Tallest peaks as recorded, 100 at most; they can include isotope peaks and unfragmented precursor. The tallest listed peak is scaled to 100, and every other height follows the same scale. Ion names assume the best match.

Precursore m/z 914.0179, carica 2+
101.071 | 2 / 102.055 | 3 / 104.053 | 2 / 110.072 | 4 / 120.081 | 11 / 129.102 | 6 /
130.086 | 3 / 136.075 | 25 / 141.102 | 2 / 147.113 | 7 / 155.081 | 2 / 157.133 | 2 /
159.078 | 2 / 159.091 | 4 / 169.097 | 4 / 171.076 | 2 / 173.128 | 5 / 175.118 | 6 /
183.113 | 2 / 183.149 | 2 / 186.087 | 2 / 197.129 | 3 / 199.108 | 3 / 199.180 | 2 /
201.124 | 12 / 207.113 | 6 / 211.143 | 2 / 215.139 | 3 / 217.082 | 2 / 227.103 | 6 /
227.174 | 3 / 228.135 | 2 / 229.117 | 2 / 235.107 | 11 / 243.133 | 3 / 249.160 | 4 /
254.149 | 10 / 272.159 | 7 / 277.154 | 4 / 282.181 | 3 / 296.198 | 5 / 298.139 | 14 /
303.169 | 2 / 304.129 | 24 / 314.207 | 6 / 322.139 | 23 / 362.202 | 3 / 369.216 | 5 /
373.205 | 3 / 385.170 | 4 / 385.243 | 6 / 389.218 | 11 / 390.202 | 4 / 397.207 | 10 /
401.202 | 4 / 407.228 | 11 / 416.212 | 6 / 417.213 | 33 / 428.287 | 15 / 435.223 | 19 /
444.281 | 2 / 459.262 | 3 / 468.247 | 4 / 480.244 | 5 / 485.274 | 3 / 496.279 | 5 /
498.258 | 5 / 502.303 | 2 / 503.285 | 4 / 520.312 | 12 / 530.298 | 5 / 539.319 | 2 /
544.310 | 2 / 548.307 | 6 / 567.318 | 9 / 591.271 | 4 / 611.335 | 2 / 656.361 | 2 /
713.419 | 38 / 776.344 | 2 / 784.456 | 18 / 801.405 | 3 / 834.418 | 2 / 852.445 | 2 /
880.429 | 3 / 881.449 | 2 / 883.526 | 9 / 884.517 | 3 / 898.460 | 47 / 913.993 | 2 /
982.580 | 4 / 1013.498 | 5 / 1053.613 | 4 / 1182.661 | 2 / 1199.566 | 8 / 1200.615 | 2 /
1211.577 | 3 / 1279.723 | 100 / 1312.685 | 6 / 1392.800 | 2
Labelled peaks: 147.113 (y1) | 428.287 (y4) | 713.419 (y7) | 784.456 (y8) | 883.526 (y9) | 1182.661 (y12) | 1279.723 (y13) | 1392.800 (y14) | 235.107 (b2) | 322.139 (b3) | 435.223 (b4) | 548.307 (b5) | 129.102 (y1-H2O) | 130.086 (y1-NH3) | 314.207 (y3-NH3) | 304.129 (b3-H2O) | 417.213 (b4-H2O) | 530.298 (b5-H2O) | 207.113 (a2) | 407.228 (a4) | 520.312 (a5) | 141.102 (int AP-CO) | 159.078 (int AS) | 169.097 (int AP) | 173.128 (int SL-CO) | 183.113 (int SL-H2O) | 183.149 (int IP-CO) | 199.108 (int TP) | 199.180 (int LI-CO) | 201.124 (int SL) | 211.143 (int IP) | 227.103 (int PE) | 227.174 (int LI) | 254.149 (int ASL-H2O) | 272.159 (int ASL) | 282.181 (int PAL) | 298.139 (int PEA) | 385.243 (int ASLI) | 397.207 (int PEAV) | 496.279 (int PEAVV) | 102.055 (immonium E) | 136.075 (immonium Y)
Sequences that fit:
#1 YASLIPEAVVAPSTPALK (0.99)
Formula: C85H139N19O25
Cleavages seen: 10 of 17
Protein match: Cleavage stimulation factor subunit 3 (cstf3, F1QIB2)
Residues: 554-571

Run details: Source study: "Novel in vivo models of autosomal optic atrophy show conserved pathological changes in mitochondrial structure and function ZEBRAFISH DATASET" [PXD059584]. Organism of origin: Danio rerio. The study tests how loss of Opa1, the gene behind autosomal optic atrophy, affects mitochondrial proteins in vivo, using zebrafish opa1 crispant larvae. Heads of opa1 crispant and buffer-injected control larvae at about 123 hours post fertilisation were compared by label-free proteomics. Sample conditions: material: larval heads. Proteins were digested with trypsin. The instrument used was Q Exactive. Note that fragments of known charge are reported as if singly charged.